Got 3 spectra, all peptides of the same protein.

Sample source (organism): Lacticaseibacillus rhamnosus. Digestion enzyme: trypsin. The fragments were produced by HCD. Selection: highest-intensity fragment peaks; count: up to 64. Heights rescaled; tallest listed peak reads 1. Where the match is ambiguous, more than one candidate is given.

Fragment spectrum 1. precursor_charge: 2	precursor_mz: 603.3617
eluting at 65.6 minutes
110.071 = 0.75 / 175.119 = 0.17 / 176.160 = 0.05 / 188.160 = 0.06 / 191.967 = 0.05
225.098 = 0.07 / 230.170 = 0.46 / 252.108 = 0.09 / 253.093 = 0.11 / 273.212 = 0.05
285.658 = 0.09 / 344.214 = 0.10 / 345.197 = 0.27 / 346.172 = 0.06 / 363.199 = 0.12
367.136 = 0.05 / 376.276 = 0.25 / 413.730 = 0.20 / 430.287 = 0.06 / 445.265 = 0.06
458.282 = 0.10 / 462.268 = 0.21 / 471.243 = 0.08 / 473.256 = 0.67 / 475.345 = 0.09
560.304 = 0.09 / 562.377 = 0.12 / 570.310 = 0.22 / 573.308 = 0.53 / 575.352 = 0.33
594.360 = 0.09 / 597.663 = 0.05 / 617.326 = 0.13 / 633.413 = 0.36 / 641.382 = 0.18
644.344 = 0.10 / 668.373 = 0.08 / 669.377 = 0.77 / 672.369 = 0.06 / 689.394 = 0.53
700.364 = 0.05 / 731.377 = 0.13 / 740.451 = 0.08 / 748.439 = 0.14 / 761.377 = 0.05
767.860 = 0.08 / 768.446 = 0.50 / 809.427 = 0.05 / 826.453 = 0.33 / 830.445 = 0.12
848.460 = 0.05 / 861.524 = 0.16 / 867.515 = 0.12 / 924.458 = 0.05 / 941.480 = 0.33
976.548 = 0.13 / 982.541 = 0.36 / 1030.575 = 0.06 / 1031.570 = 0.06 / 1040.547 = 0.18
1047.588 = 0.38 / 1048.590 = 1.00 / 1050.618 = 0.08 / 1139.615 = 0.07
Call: [+229.1629]-DLDASVK[+229.1629]
Chance of being right: 99%
Annotation:
- whole tag, 230.170
- b1, 345.197
- y1, 376.276
- a2, 430.287
- b2, 458.282
- y2, 475.345
- y3, 562.377
- b3, 573.308
- precursor-H2O++, 594.360
- y4, 633.413
- b4, 644.344
- b5, 731.377
- y5, 748.439
- b6, 830.445
- y6, 861.524
Likely interfering peptide: [+229.1629]-NEPVVVDHNLVTSR [z=3] - y1 175.119, y3 363.199, y4 462.268, b2 473.256, b3 570.310, y5 575.352, b4 669.377, y6 689.394, b5 768.446, y7 826.453, b6 867.515, y8 941.480, b7 982.541, y9 1040.547, y10 1139.615

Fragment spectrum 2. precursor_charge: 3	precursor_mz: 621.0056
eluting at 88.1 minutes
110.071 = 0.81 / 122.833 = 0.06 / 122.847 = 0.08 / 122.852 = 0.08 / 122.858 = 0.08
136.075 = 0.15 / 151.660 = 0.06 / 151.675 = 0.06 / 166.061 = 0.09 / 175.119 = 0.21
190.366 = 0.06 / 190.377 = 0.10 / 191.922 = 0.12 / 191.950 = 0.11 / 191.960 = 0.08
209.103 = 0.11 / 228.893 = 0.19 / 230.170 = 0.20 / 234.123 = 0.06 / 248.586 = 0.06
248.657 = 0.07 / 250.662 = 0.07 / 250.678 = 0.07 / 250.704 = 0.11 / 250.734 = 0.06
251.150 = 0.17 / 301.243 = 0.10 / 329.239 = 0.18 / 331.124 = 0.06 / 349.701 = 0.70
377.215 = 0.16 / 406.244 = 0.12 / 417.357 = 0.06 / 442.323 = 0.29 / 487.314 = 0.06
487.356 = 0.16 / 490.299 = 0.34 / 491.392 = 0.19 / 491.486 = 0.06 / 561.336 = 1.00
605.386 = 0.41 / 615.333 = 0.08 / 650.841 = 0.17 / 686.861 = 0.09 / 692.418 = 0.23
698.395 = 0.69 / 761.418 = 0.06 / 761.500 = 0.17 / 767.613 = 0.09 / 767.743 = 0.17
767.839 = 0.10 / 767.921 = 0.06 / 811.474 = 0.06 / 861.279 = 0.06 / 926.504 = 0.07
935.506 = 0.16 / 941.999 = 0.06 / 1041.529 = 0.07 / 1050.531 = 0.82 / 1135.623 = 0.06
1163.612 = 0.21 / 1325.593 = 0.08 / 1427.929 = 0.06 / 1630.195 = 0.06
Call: [+229.1629]-VLYSQDDIHAITTR
Chance of being right: 99%
Annotation:
- H immonium, 110.071
- Y immonium, 136.075
- y1, 175.119
- int(HA), 209.103
- whole tag, 230.170
- int(IH), 251.150
- a1, 301.243
- b1, 329.239
- int(SQD), 331.124
- y6++, 349.701
- y3, 377.215
- y7++, 406.244
- b2, 442.323
- y4, 490.299
- y5, 561.336
- b3, 605.386
- precursor-NH3+++, 615.333
- b9++, 650.841
- b4, 692.418
- y6, 698.395
- y7, 811.474
- y8, 926.504
- b6, 935.506
- y9, 1041.529
- b7, 1050.531
- a8, 1135.623
- b8, 1163.612

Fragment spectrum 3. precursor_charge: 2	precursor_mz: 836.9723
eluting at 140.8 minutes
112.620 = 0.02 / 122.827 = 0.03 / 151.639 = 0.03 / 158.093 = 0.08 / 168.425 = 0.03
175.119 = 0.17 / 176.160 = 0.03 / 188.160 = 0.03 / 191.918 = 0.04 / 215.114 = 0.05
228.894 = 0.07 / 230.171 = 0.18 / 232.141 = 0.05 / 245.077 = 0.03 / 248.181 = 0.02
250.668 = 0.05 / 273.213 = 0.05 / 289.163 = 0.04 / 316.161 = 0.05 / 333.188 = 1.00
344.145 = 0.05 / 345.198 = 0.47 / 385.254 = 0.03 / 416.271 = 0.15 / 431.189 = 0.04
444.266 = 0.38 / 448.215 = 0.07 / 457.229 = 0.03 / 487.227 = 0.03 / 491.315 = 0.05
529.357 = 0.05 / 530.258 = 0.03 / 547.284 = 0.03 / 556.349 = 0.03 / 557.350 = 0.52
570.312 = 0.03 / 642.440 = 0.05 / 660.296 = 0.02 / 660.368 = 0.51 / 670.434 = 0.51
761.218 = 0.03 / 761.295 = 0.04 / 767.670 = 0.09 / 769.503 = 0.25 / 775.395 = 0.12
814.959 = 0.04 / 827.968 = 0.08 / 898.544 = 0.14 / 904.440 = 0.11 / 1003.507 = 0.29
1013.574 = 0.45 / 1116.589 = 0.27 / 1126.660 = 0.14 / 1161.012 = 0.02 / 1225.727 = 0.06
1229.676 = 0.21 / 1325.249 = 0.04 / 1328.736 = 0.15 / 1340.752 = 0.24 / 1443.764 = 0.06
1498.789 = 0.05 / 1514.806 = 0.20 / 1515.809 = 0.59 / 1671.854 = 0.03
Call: [+229.1629]-DVLIVEDIVDTGR
Chance of being right: 99%
Annotation:
- y1-NH3, 158.093
- y1, 175.119
- y2-NH3, 215.114
- whole tag, 230.171
- y2, 232.141
- int(ED), 245.077
- y3-NH3, 316.161
- y3, 333.188
- int(VED), 344.145
- b1, 345.198
- a2, 416.271
- y4-NH3, 431.189
- b2, 444.266
- y4, 448.215
- int(IVED), 457.229
- a3, 529.357
- y5-NH3, 530.258
- y5, 547.284
- b3, 557.350
- a4, 642.440
- y6, 660.368
- b4, 670.434
- b5, 769.503
- y7, 775.395
- precursor-H2O++, 827.968
- b6, 898.544
- y8, 904.440
- y9, 1003.507
- b7, 1013.574
- y10, 1116.589
- b8, 1126.660
- b9, 1225.727
- y11, 1229.676
- y12, 1328.736
- b10, 1340.752

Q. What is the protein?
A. Hypoxanthine phosphoribosyltransferase (hpt, A0A0E3CN16).

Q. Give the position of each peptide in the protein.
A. VLYSQDDIHAITTR (8-21), DLDASVK (84-90), DVLIVEDIVDTGR (93-105).

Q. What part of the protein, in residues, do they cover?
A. Coverage by residue: 34 of 181 (19%).